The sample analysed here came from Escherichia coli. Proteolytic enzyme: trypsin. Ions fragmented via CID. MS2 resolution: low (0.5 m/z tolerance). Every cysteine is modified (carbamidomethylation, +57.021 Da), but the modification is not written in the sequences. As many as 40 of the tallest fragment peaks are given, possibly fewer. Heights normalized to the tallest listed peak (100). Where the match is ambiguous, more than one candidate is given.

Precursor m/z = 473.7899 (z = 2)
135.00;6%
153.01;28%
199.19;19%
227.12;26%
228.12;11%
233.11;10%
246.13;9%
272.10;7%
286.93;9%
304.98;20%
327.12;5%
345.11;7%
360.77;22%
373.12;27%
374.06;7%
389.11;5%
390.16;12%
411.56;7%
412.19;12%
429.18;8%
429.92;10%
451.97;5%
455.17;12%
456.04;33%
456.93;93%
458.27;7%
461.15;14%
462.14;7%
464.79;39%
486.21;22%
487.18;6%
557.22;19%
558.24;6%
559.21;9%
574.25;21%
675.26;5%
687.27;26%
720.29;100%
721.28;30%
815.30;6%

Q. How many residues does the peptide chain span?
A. Length: 8 residues.

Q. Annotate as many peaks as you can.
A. 272.10 y2+ +PR, 373.12 y3+ +T, 486.21 y4+ +I, 557.22 y5+ +A, 720.29 y6+ +Y, 360.77 y6++, 227.12 b2+ +LL, 390.16 b3+ +Y, 461.15 b4+ +A, 574.25 b5+ +I, 675.26 b6+ +T, 815.30 y7-H2O+, 199.19 a2+, 464.79 prec-H2O++, 374.06 y3+ isotope, 487.18 y4+ isotope, 558.24 y5+ isotope, 721.28 y6+ isotope

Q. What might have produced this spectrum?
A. LLYAITPR [0.99]

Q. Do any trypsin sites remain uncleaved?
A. Missed cleavages: none.

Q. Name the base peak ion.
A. m/z 720.29 is labelled y6+, which refers to the last 6 residues (YAITPR), charge 1+.

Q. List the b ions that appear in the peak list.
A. b2, b3, b4, b5 and b6.